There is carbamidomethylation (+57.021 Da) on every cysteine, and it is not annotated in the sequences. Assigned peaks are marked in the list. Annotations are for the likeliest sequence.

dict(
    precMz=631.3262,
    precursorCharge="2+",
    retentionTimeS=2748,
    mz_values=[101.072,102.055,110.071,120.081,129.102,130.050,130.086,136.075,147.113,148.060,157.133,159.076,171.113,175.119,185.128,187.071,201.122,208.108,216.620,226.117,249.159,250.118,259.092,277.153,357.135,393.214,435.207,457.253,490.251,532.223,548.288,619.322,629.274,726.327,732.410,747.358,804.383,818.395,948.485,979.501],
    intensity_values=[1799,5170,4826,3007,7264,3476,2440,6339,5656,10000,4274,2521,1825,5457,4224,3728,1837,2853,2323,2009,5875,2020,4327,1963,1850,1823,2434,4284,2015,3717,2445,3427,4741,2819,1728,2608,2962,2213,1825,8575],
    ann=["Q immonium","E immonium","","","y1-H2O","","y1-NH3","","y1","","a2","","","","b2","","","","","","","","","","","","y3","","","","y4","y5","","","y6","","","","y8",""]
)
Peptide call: LAESEIALCQK
Confidence: firm
Modifications: only the fixed ones
Elemental formula: C53H92N14O19S
Monoisotopic mass: 1260.6384 Da
Precursor mass error: -0.4 ppm
Intensity explained: 30%
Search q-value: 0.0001
Protein match: Peptide chain release factor 1-like, mitochondrial (Mtrf1l, Q8BJU9)
Location: 88-98
Residues whose order the peaks leave open: L1-A2, S4-E5, C9-Q10

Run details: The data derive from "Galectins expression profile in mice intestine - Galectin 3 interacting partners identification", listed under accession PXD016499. The specimen is from Mus musculus. The sample: strain: C57BL/6; material: jejunum enterocytes. Digestion protease: trypsin. The fragments were produced by HCD.